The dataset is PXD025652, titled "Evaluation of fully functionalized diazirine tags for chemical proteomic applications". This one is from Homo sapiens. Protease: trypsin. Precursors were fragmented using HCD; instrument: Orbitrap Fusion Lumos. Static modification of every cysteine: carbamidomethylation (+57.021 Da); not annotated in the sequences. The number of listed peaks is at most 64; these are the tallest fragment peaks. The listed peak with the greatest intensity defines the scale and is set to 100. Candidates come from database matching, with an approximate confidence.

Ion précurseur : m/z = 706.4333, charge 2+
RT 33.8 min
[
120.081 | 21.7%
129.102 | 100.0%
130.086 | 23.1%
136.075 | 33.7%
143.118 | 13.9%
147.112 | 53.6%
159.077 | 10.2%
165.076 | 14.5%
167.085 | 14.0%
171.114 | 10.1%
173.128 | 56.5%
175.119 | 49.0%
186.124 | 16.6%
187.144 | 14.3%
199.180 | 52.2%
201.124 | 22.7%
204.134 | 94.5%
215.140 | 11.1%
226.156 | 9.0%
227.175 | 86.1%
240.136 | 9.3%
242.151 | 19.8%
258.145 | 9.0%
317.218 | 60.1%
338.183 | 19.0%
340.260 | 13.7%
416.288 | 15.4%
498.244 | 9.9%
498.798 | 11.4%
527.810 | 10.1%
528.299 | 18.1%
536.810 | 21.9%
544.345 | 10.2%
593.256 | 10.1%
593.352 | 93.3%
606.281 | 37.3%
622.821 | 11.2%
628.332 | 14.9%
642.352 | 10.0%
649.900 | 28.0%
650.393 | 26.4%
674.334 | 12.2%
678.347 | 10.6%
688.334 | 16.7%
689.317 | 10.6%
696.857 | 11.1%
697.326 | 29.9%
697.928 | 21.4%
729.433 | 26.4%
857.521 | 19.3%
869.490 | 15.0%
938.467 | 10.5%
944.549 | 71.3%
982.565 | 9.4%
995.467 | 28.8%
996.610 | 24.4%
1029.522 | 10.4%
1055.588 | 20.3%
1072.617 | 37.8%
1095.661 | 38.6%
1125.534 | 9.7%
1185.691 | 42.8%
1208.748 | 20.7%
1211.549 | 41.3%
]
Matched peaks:
mz,ion
147.112,y1
204.134,y2
317.218,y3
416.288,y4
544.345,y6
729.433,y8
857.521,y9
944.549,y10
1072.617,y11
536.810,y11(2+)
1185.691,y12
593.352,y12(2+)
649.900,y13(2+)
227.175,b2
340.260,b3
498.798,b10(2+)
1095.661,b11
1208.748,b12
129.102,y1-H2O
130.086,y1-NH3
186.124,y2-H2O
1055.588,y11-NH3
527.810,y11-H2O(2+)
528.299,y11-NH3(2+)
199.180,a2
697.928,precursor-NH3(2+)
143.118,internal-AV-CO
171.114,internal-AV
242.151,internal-LQ
Putative peptide: ILLQSKNAGAVIGK, 99%
Chemical formula: C63H114N18O18
Theoretical neutral mass: 1410.8558 Da
Error: -2.7 ppm
Bond coverage: 11 of 13
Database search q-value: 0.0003
Species: Homo sapiens
Residues the ladder does not order: N7-A8, G9-A10